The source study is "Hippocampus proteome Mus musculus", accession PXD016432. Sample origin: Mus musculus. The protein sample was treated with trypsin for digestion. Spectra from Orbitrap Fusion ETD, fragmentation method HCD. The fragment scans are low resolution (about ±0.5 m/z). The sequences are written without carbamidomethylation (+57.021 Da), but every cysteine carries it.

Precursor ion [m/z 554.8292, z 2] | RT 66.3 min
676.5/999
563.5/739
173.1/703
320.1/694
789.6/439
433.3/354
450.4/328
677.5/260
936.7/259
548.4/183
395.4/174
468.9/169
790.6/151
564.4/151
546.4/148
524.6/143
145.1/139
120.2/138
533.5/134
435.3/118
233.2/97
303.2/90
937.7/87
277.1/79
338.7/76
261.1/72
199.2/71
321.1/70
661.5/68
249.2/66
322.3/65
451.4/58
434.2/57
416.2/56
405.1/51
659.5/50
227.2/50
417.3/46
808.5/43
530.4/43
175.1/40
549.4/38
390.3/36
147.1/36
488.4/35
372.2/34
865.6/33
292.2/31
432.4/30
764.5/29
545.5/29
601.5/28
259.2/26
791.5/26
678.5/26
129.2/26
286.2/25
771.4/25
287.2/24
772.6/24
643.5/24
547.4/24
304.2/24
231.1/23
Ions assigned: 676.5 = y5, 563.5 = y4, 173.1 = b1, 320.1 = b2, 789.6 = y6, 433.3 = b3, 450.4 = y3, 677.5 = y5 M+1, 936.7 = y7, 395.4 = y6++, 468.9 = y7++, 790.6 = y6 M+1, 564.4 = y4 M+1, 145.1 = a1, 120.2 = immonium F, 303.2 = y2, 937.7 = y7 M+1, 338.7 = y5++, 451.4 = y3 M+1, 434.2 = b3 M+1, 147.1 = y1, 292.2 = a2, 129.2 = y1-H2O, 286.2 = y2-NH3
Possible sequences:
1. (carb)-EFLLIFRK - highly likely, 90%
Mods: carbamylation on the N-terminus; Calculated mass: 1107.6441 Da; Mass error: -0.2 ppm; Share of listed intensity explained: 74%; Residues whose order the peaks leave open: none